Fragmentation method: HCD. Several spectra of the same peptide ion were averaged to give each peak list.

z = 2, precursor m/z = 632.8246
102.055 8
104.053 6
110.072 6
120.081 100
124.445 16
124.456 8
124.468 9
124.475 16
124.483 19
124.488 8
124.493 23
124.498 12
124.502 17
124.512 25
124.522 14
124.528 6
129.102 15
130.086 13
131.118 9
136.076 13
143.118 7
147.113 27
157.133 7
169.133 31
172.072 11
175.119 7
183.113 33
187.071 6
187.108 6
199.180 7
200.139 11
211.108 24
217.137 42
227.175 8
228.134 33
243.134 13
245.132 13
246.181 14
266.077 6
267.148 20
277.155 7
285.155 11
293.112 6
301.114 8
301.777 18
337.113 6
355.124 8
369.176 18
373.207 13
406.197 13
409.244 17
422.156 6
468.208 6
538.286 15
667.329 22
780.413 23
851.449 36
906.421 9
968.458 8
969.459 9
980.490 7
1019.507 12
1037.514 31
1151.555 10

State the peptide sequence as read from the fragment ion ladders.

The precursor ion at m/z 632.8246 carries charge 2+, so its neutral mass is 1263.635 Da.

The y-ion series, read from the C-terminus, with a start of 19.018 (water plus a proton):
y1 147.113: +128.095 = K
y2 246.181: +99.068 = V
y3 409.244: +163.063 = Y
y4 538.286: +129.042 = E
y5 667.329: +129.043 = E
y6 780.413: +113.084 = L/I
y7 851.449: +71.036 = A
y8 980.490: +129.041 = E
y9 1037.514: +57.024 = G
y10 1151.555: +114.041 = N
What remains between the final y ion and the whole peptide (MH+)? 113.09 = L/I

b series, N-terminal end first, starting from the mass of a proton (1.007):
b2 228.134: +227.127 = a gap that could be A + R, or L/I + N, or Q + V
b3 285.155: +57.021 = G

LNGEALEEYVK is the matched peptide, and its calculated mass is 1263.635 Da. Telling L from I takes more than these masses.

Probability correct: 99%
Peaks accounted for:
y7+: 851.449
b2+: 228.134
y9+: 1037.514
y1+: 147.113
b2-NH3+: 211.108
y6+: 780.413
y5+: 667.329
b3-H2O+: 267.148
y3+: 409.244
y1-H2O+: 129.102
y4+: 538.286
y2+: 246.181
y1-NH3+: 130.086
imm. Y: 136.076
b3+: 285.155
a2+: 200.139
y10+: 1151.555
imm. E: 102.055
internal NGE: 301.114
y8+: 980.490
internal EEY: 422.156
b5-NH3+: 468.208